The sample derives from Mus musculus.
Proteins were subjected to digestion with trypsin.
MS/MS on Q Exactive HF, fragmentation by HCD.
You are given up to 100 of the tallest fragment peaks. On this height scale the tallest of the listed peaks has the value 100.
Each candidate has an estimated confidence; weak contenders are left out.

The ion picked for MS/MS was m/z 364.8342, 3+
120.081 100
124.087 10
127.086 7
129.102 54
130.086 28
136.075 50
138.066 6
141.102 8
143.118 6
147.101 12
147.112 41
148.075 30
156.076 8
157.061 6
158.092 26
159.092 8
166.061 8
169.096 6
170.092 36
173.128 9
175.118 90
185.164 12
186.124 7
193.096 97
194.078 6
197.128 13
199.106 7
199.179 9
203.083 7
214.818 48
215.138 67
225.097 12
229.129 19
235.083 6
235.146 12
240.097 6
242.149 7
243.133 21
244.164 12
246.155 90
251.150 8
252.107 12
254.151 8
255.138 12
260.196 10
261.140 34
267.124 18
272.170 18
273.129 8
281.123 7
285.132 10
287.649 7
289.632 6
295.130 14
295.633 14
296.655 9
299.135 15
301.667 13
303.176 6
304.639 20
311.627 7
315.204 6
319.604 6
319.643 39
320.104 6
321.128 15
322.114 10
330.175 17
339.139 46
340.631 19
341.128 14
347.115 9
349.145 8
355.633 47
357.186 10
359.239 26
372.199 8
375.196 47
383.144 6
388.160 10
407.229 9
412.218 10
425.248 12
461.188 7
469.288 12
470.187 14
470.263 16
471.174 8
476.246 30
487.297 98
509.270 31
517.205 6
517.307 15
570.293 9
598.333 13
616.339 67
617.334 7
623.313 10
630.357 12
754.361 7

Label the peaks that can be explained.
120.081 is imm. F; 175.118 is y1; 246.155 is y2; 375.196 is y3; 339.139 is b3; 476.246 is y4; 158.092 is y1-NH3; 229.129 is y2-NH3; 321.128 is b3-H2O; 470.187 is b4; 623.313 is y5; 322.114 is b3-NH3; 357.186 is y3-H2O; 754.361 is y6

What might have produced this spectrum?
SNHMFTEAR, probability 99%

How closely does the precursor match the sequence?
Referenced to the computed m/z of 364.8346, the error is -1.0 ppm.